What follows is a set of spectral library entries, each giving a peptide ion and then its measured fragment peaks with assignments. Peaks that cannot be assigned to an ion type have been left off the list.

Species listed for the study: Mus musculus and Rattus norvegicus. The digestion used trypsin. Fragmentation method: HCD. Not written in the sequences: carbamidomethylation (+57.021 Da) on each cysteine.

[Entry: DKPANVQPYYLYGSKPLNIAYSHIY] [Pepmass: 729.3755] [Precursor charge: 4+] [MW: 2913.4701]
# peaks
[101.071, 183] <imm Q>
[110.071, 576] <imm H>
[136.075, 999] <imm Y>
[216.134, 143] <a(2)>
[226.118, 116] <b(2)-H2O>
[244.131, 88] <b(2)>
[277.153, 102] <y(2)-H2O>
[283.139, 143] <internal PAN>
[338.181, 79] <internal SHI>
[382.209, 152] <internal PANV>
[412.255, 106] <internal LNIA>
[424.184, 179] <internal PYY>
[425.722, 84] <b(8)++>
[432.221, 173] <y(3)>
[436.219, 76] <internal YGSK>
[459.198, 95] <internal AYSH>
[509.234, 113] <b(5)-NH3>
[510.266, 200] <internal PANVQ>
[519.264, 110] <y(4)>
[526.262, 164] <b(5)>
[537.277, 83] <internal PYYL>
[588.784, 75] <b(10)++>
[625.325, 145] <b(6)>
[682.320, 192] <y(5)>
[694.371, 83] <y(12)-H2O++>
[703.372, 96] <y(12)++>
[723.376, 113] <y(13)-NH3++>
[731.881, 110] <y(13)++>
[736.358, 91] <b(7)-NH3>
[753.379, 438] <b(7)>
[813.421, 254] <y(14)++>
[869.962, 76] <y(15)++>
[870.462, 155] <y(15)++ 13C>
[951.492, 93] <y(16)++>
[1013.503, 145] <b(9)>
[1176.568, 140] <b(10)>
[1177.573, 167] <b(10) 13C>
[1190.610, 294] <y(10)>
Reliability: high, 99%

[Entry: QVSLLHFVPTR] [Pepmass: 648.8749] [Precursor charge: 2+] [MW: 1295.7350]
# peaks
[101.071, 78] <a(1)>
[110.071, 231] <imm H>
[120.081, 30] <imm F>
[158.092, 15] <y(1)-NH3>
[173.128, 46] <internal SL-CO>
[175.119, 216] <y(1)>
[183.113, 269] <internal SL-H2O>
[199.108, 17] <internal PT>
[200.139, 559] <a(2)>
[201.123, 48] <internal SL>
[210.123, 133] <b(2)-H2O>
[211.107, 54] <b(2)-NH3>
[223.155, 24] <internal LH-CO>
[228.134, 225] <b(2)>
[251.150, 54] <internal LH>
[257.140, 19] <internal HF-CO>
[276.166, 23] <y(2)>
[282.181, 23] <internal VSL-H2O>
[285.134, 64] <internal HF>
[296.197, 15] <internal SLL-H2O>
[297.155, 172] <b(3)-H2O>
[298.137, 70] <b(3)-NH3>
[300.191, 15] <internal VSL>
[314.208, 18] <internal SLL>
[315.166, 135] <b(3)>
[356.192, 124] <y(3)-NH3>
[364.234, 28] <internal LLH>
[373.219, 558] <y(3)>
[378.710, 341] <y(6)++>
[384.199, 55] <internal HFV>
[398.218, 36] <internal LHF>
[400.254, 17] <a(4)>
[410.239, 204] <b(4)-H2O>
[411.223, 153] <b(4)-NH3>
[428.250, 72] <b(4)>
[435.253, 83] <y(7)++>
[451.265, 34] <internal SLLH>
[455.258, 20] <y(4)-NH3>
[472.287, 342] <y(4)>
[491.795, 36] <y(8)++>
[497.285, 21] <internal LHFV>
[513.342, 19] <a(5)>
[523.323, 87] <b(5)-H2O>
[524.310, 44] <b(5)-NH3>
[535.311, 180] <y(9)++>
[541.334, 33] <b(5)>
[584.845, 53] <y(10)++>
[619.355, 732] <y(5)>
[639.868, 485] <parent-H2O++>
[640.363, 779] <parent-NH3++>
[660.381, 44] <b(6)-H2O>
[661.366, 140] <b(6)-NH3>
[678.391, 43] <b(6)>
[739.387, 33] <y(6)-NH3>
[756.413, 999] <y(6)>
[807.450, 39] <b(7)-H2O>
[808.436, 96] <b(7)-NH3>
[825.463, 48] <b(7)>
[869.497, 423] <y(7)>
[906.519, 38] <b(8)-H2O>
[907.503, 75] <b(8)-NH3>
[924.530, 32] <b(8)>
[982.581, 136] <y(8)>
[1051.607, 25] <y(9)-H2O>
[1052.597, 22] <y(9)-H2O 13C>
[1069.613, 641] <y(9)>
[1168.681, 38] <y(10)>
Reliability: high, 99%